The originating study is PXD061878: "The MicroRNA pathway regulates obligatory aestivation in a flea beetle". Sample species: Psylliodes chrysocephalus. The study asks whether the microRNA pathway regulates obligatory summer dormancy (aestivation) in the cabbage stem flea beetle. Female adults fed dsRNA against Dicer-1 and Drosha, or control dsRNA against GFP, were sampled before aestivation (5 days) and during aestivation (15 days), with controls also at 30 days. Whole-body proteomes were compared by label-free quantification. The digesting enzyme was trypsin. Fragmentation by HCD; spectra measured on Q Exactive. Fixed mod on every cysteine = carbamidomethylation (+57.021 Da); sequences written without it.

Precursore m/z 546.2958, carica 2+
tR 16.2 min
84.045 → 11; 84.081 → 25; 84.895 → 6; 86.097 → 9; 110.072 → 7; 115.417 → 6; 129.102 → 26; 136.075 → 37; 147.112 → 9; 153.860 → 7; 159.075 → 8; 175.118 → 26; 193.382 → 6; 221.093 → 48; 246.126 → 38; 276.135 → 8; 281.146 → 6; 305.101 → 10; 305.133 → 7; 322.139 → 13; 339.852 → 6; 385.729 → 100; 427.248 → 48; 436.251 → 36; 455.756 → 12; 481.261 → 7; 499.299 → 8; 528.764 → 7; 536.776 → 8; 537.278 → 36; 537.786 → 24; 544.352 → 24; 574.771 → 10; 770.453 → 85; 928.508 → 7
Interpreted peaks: 175.12 y1 +R, 544.35 y4 +QLK, 770.45 y6 +PE, 385.73 y6^2, 436.25 y7^2 +T, 928.51 y8 +G, 221.09 b2 +YG, 322.14 b3 +T, 427.25 y7-H2O^2, 455.76 y8-H2O^2, 537.79 p-NH3^2, 159.08 internal GT, 84.05 imm E-H2O, 84.08 imm K-NH3, 86.10 imm L/I, 136.08 imm Y
Leading candidate: YGTPEQLKR
P(correct): 95%
Chemical formula: C48H78N14O15
Calculated monoisotopic mass: 1090.5771 Da
Error: -0.1 ppm
Share of listed intensity explained: 70%
Backbone bonds with an ion: 5 of 8
Protein match: 1,4-alpha-glucan branching enzyme (PSYICH_LOCUS12677, A0A9P0GJT3)
Protein positions: 257-265
Organism: Psylliodes chrysocephalus
Measured neutral mass: 1090.577 Da
Order taken from the database: P4-E5, Q6-K8